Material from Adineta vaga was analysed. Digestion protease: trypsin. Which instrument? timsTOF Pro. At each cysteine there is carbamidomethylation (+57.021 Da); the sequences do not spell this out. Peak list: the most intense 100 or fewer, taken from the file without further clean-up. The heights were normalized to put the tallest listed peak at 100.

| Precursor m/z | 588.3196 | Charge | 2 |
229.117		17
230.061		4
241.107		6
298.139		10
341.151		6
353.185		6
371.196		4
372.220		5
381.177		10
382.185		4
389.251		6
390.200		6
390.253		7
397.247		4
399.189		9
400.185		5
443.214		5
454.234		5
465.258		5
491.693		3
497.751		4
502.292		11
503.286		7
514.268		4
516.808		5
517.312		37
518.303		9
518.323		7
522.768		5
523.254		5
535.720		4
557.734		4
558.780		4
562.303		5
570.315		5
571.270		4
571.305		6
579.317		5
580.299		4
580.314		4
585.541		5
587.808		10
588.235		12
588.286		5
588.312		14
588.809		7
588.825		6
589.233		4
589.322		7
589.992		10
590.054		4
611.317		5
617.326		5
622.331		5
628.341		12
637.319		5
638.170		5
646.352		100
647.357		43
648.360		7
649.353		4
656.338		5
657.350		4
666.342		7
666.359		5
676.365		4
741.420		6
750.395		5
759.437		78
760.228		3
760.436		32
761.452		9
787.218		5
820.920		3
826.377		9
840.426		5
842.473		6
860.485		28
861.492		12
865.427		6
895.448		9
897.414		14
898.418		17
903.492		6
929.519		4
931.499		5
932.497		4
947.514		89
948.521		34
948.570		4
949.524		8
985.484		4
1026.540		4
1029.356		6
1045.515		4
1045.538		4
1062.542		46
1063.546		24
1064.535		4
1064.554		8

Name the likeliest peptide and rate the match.
IDSTLEQTLR (0.99)

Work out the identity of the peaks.
646.352 (y5); 947.514 (y8); 759.437 (y6); 1062.542 (y9); 647.357 (y5 iso1); 517.312 (y4); 948.521 (y8 iso1); 760.436 (y6 iso1); 860.485 (y7); 1063.546 (y9 iso1); 229.117 (b2); 628.341 (y5-H2O); 861.492 (y7 iso1); 298.139 (b3-H2O); 399.189 (b4-H2O); 1064.554 (y9 iso2); 949.524 (y8 iso2); 648.360 (y5 iso2); 741.420 (y6-H2O); 353.185 (int(LEQ-H2O)); 842.473 (y7-H2O); 389.251 (y3); 465.258 (y8-H2O 2+); 579.317 (prec-H2O 2+); 372.220 (y3-NH3); 522.768 (y9-H2O 2+); 371.196 (int(LEQ)); 1045.515 (y9-NH3)
Further peaks fit a co-eluting peptide: MFACYIGGEK [z=2] - 390.200 (y4); 503.286 (y5); 666.342 (y6); 826.377 (y7); 897.414 (y8)